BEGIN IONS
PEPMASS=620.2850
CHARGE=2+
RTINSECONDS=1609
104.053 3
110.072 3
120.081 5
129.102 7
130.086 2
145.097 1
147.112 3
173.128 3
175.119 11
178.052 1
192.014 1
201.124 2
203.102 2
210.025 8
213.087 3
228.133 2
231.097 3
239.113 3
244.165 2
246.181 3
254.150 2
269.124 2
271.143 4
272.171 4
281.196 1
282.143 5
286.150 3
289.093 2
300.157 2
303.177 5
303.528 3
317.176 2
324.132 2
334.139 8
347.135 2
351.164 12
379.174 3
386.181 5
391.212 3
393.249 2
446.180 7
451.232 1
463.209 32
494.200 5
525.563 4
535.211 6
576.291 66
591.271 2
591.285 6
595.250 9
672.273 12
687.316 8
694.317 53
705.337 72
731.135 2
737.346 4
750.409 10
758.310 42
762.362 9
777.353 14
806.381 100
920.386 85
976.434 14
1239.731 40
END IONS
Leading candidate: [Gln->pyro-Glu]-QAVSIYTDM[Oxidation]GR (prob. 90%)
Modifications: cyclisation to pyroglutamate on the N-terminus and oxidation on M9
Error: -3.8 ppm
Share of listed intensity explained: 19%
Bonds covered: 6 of 10
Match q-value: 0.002
Protein: Uncharacterized protein (CHLRE_02g099150v5, A8I1Y7)
Measured neutral mass: 1238.555 Da
Interpreted peaks: y1 175.119 | y3 379.174 | y4 494.200 | y5 595.250 | y6 758.310 | b3 282.143 | y6-CH4SO 694.317 | b4-H2O 351.164 | a3 254.150 | imm(M) 104.053

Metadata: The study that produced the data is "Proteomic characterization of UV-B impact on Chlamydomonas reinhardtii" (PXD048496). Sampled organism(s): Chlamydomonas reinhardtii. Cleavage enzyme: trypsin. Spectra were acquired on Q Exactive HF.